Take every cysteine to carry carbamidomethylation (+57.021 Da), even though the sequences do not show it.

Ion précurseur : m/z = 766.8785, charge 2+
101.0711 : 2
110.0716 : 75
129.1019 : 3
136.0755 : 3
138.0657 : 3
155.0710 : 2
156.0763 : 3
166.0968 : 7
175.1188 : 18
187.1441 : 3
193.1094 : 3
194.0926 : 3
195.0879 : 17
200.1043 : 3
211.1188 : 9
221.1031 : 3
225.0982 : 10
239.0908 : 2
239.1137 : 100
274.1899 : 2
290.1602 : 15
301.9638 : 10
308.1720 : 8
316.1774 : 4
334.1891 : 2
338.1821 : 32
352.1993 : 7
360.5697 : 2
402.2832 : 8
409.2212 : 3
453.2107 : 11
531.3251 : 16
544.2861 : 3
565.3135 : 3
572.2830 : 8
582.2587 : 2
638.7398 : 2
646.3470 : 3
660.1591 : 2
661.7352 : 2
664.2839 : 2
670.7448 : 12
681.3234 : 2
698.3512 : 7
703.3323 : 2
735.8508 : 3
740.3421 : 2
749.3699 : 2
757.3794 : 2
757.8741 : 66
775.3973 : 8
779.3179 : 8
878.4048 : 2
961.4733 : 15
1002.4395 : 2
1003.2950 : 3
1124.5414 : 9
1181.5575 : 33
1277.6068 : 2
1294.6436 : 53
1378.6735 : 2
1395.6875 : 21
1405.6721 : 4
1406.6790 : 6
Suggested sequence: HTLGYWEDEKVR
Estimated probability: 0.99
Elemental formula: C69H101N19O21 | Error: +0.3 ppm | Share of listed intensity explained: 71% | Bonds covered: 11 of 11 | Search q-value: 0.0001 | From protein: Succinate dehydrogenase [ubiquinone] flavoprotein subunit 1, mitochondrial (SDH1-1, O82663) | Protein positions: 598-609 | Neutral mass: 1531.742 Da | Order not fixed by the main ion series: none
Fragment annotation:
imm. H 110.0716
imm. Y 136.0755
y1 175.1188
a2 211.1188
b2-H2O 221.1031
b2 239.1137
y2 274.1899
b3-H2O 334.1891
b3 352.1993
y3 402.2832
b4 409.2212
y4 531.3251
a5 544.2861
b5 572.2830
y5 646.3470
y11++ 698.3512
b6-H2O 740.3421
y6-H2O 757.3794
prec-H2O++ 757.8741
y6 775.3973
y7 961.4733
b8 1002.4395
y8 1124.5414
y9 1181.5575
y10-NH3 1277.6068
y10 1294.6436
y11-NH3 1378.6735
y11 1395.6875

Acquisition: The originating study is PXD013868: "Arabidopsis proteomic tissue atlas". Material from Arabidopsis thaliana was analysed. Experimental condition: strain: Columbia-0; genotype: wild type. Cleavage enzyme: trypsin. Fragmentation: HCD; instrument: Q Exactive HF.